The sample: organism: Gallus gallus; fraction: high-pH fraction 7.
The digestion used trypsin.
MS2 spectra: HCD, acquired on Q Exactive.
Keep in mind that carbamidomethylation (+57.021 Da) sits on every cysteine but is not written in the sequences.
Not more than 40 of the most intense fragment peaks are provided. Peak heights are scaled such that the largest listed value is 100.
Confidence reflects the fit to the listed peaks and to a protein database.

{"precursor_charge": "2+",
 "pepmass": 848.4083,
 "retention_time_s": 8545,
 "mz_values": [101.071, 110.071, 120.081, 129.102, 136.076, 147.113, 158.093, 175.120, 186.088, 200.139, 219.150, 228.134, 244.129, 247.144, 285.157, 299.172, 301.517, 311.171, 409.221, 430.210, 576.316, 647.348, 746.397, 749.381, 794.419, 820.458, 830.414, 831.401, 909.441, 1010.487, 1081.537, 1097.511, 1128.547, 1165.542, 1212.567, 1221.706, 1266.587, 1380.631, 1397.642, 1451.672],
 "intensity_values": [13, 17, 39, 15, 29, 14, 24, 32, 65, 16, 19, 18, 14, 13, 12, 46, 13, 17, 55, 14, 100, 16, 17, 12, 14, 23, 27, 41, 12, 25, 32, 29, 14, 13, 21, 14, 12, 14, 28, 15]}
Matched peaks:
mz,ion
147.113,y1
576.316,y5
647.348,y6
794.419,y7
909.441,y8
1010.487,y9
1081.537,y10
1212.567,y11
1397.642,y13
186.088,b2
299.172,b3
129.102,y1-18
1380.631,y13-17
158.093,a2
430.210,internal-IGQM
101.071,imm(Q)
120.081,imm(F)
Proposed sequence: NAIGQMATDFAPGFQK [secure, 99%]
Modifications: none
Elemental formula: C75H114N20O23S
Monoisotopic mass: 1694.8086 Da
Explained intensity: 51%
From protein: Importin-5 (IPO5, A0A8V0XP15)
Species: Gallus gallus